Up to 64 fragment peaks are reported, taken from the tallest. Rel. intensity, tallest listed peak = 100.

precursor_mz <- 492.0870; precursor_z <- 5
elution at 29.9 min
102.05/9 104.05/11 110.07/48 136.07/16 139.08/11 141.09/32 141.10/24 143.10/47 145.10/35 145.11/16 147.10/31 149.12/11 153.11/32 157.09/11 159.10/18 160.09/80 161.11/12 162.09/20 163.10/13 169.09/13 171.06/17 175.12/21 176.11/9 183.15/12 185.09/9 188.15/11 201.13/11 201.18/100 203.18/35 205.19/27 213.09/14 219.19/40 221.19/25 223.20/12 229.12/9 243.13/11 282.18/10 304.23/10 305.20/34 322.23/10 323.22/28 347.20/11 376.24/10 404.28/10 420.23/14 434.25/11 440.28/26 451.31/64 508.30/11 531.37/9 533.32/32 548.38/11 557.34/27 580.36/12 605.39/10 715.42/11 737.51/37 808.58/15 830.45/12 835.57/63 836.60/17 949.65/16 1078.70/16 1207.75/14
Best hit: [iTRAQ8plex]-K[iTRAQ8plex]VIEEQMEPALEK[iTRAQ8plex]
ID confidence: high, 90%
Alternative assignments: none
Modified residues: an iTRAQ 8-plex tag on the N-terminus, an iTRAQ 8-plex tag on K1 and an iTRAQ 8-plex tag on K13
Formula: C88[13C]21H186N25[15N]3O32S
Monoisotopic mass: 2455.4124 Da
Explained intensity: 12%
Cleavages seen: 5 of 12
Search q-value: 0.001
Protein's organism: Mus musculus
Labelled peaks:
102.05/9[n/a] 104.05/11[immonium M] 110.07/48[n/a] 136.07/16[n/a] 139.08/11[n/a] 141.09/32[n/a] 141.10/24[n/a] 143.10/47[n/a] 145.10/35[n/a] 145.11/16[n/a] 147.10/31[n/a] 149.12/11[n/a] 153.11/32[n/a] 157.09/11[n/a] 159.10/18[n/a] 160.09/80[n/a] 161.11/12[n/a] 162.09/20[n/a] 163.10/13[n/a] 169.09/13[n/a] 171.06/17[n/a] 175.12/21[n/a] 176.11/9[n/a] 183.15/12[n/a] 185.09/9[n/a] 188.15/11[n/a] 201.13/11[n/a] 201.18/100[n/a] 203.18/35[n/a] 205.19/27[n/a] 213.09/14[n/a] 219.19/40[n/a] 221.19/25[n/a] 223.20/12[n/a] 229.12/9[n/a] 243.13/11[n/a] 282.18/10[n/a] 304.23/10[n/a] 305.20/34[n/a] 322.23/10[n/a] 323.22/28[n/a] 347.20/11[n/a] 376.24/10[n/a] 404.28/10[n/a] 420.23/14[n/a] 434.25/11[n/a] 440.28/26[n/a] 451.31/64[y1] 508.30/11[n/a] 531.37/9[n/a] 533.32/32[n/a] 548.38/11[n/a] 557.34/27[n/a] 580.36/12[y2] 605.39/10[n/a] 715.42/11[n/a] 737.51/37[b1] 808.58/15[a2] 830.45/12[n/a] 835.57/63[n/a] 836.60/17[n/a] 949.65/16[n/a] 1078.70/16[b4] 1207.75/14[b5]

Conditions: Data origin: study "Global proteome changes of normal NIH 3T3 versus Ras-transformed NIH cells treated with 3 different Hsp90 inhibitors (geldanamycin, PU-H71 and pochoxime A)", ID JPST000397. The sample was obtained from Mus musculus. Experimental condition: material: cultured fibroblast cells; time: 24 h treatment; medium: DMEM with 10% fetal bovine serum; mixed in run: normal NIH-3T3 and Ras-transformed NIH-3T3 cells treated with vehicle (DMSO), geldanamycin, PU-H71 or pochoxime A. Digestion: trypsin. MS used: TripleTOF 5600.